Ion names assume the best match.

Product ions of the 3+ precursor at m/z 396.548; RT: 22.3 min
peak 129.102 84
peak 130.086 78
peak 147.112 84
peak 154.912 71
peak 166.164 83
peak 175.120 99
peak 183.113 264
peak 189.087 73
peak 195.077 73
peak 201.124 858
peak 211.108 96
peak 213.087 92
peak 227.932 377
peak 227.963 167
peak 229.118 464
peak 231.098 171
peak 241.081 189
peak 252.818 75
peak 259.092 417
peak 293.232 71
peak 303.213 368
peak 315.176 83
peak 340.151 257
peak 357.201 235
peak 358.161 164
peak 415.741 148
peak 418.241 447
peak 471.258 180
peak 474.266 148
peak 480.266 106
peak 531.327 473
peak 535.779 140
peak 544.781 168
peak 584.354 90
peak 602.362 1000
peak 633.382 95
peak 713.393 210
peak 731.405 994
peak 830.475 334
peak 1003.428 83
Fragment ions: 129.10 y1-H2O, 130.09 y1-NH3, 147.11 y1, 201.12 a2, 211.11 b2-H2O, 229.12 b2, 231.10 int(EE-CO), 241.08 int(EE-H2O), 259.09 int(EE), 303.21 y2, 340.15 b3-H2O, 357.20 y6-H2O²⁺, 358.16 b3, 415.74 y7²⁺, 418.24 y3, 471.26 y8-H2O²⁺, 480.27 y8²⁺, 531.33 y4, 535.78 y9-H2O²⁺, 544.78 y9²⁺, 584.35 y5-H2O, 602.36 y5, 713.39 y6-H2O, 731.41 y6, 830.48 y7
Match: VEEVEALDRK, 99%
Mods: none
Chemical formula: C50H86N14O19
Monoisotopic mass: 1186.6194 Da
Bond coverage: 9 of 9
Observed mass: 1186.622 Da
Residues the ladder does not order: none

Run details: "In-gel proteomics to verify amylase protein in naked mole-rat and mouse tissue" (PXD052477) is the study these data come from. Organisms in this study: Mus musculus and Heterocephalus glaber. Experimental condition: extract: in-gel tryptic digest. Cleavage enzyme: trypsin. Run on Orbitrap Exploris 480, fragmented with HCD.